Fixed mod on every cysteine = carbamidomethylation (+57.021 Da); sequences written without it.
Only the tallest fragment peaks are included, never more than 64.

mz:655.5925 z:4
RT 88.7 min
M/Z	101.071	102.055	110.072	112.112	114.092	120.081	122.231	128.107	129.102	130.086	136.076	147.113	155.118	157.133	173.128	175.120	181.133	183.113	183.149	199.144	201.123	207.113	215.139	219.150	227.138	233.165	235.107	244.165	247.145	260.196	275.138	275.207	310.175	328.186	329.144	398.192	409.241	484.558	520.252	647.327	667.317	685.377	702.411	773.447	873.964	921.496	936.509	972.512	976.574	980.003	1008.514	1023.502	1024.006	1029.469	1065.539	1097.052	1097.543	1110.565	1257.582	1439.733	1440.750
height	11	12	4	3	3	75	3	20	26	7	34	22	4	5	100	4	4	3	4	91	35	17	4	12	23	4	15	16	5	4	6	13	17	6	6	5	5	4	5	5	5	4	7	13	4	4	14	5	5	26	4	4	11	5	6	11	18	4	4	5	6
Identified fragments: y1 +K = 147.113, y2 +K = 275.207, y6 = 702.411, y7 +A = 773.447, y8 +Y = 936.509, y9 +E = 1065.539, y12 +FQV = 1439.733, y15(2+) +GHL = 873.964, y17(2+) +PD = 980.003, y19(2+) +FS = 1097.052, b2 +(ac)-AI = 227.138, b3 +T = 328.186, b18(2+) = 1023.502, y1-18 = 129.102, y1-17 = 130.086, y6-17 = 685.377, b3-18 = 310.175, b4-18 = 409.241, a2 = 199.144, int TV-28 = 173.128, int TV-18 = 183.113, int TV = 201.123, int FS-28 = 207.113, int IT = 215.139, int VF-28 = 219.150, int FS = 235.107, int VF = 247.145, int AQE = 329.144, int PDGHL = 520.252, int PDGHLF = 667.317, immonium Q = 101.071, immonium E = 102.055, immonium H = 110.072, immonium F = 120.081, immonium Y = 136.076
Candidate peptides:
- (ac)-AITVFSPDGHLFQVEYAQEAVKK 75%

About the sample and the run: The sample was prepared from Homo sapiens. Peptides were produced with trypsin as the protease. Note that the data were acquired on Q Exactive with HCD fragmentation.